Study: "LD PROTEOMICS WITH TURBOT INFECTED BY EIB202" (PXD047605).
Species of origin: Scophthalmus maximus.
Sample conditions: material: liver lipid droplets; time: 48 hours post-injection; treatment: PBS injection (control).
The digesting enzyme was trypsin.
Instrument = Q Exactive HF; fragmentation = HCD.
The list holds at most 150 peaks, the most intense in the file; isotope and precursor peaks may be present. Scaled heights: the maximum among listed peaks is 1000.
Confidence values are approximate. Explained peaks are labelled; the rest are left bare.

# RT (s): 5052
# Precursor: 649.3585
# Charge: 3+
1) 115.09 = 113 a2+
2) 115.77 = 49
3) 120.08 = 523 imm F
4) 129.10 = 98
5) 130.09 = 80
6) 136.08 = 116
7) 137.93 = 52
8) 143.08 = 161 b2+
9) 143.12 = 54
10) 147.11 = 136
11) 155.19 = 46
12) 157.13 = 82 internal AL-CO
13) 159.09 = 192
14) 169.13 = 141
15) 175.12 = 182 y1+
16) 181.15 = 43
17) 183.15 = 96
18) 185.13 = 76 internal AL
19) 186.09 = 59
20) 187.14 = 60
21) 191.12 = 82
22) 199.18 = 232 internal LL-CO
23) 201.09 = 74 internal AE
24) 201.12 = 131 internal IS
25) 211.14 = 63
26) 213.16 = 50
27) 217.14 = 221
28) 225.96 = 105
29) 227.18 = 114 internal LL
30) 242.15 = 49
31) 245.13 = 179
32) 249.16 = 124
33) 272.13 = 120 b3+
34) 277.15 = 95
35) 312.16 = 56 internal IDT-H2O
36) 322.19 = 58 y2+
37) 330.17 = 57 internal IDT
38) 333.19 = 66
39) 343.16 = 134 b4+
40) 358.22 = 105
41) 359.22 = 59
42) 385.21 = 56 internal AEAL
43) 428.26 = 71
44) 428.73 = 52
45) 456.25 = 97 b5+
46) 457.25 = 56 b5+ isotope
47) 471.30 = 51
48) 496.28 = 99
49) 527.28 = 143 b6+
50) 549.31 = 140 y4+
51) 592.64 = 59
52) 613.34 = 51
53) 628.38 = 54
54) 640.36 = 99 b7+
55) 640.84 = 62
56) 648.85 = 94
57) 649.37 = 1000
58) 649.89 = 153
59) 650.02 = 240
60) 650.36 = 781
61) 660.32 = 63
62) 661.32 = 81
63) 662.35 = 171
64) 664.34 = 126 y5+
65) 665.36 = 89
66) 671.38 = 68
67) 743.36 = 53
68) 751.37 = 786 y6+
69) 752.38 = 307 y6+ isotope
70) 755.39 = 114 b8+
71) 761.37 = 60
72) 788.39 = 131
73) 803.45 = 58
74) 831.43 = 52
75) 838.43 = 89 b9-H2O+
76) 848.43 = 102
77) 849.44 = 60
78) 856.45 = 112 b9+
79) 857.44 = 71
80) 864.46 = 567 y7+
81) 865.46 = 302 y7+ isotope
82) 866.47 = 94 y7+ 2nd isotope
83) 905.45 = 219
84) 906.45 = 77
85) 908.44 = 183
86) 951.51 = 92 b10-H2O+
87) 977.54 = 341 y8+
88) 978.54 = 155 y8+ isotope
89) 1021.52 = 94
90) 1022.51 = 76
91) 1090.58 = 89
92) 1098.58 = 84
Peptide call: AAEALAIDTLLISDNLFR (prob. 99%)
Formula: C87H144N22O28
Calculated monoisotopic mass: 1945.0520 Da
Explained intensity: 45%
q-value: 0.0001
Measured neutral mass: 1945.054 Da
Stretches of unproven order: N15-L16
Likely co-fragmented peptide: LMIIIEAANAGWDTLWK, 3+, precursor 649.01. Ions: y1+ 147.11, b2+ 245.13, y2+ 333.19, b3+ 358.22, b4+ 471.30, y5+ 662.35, y6+ 848.43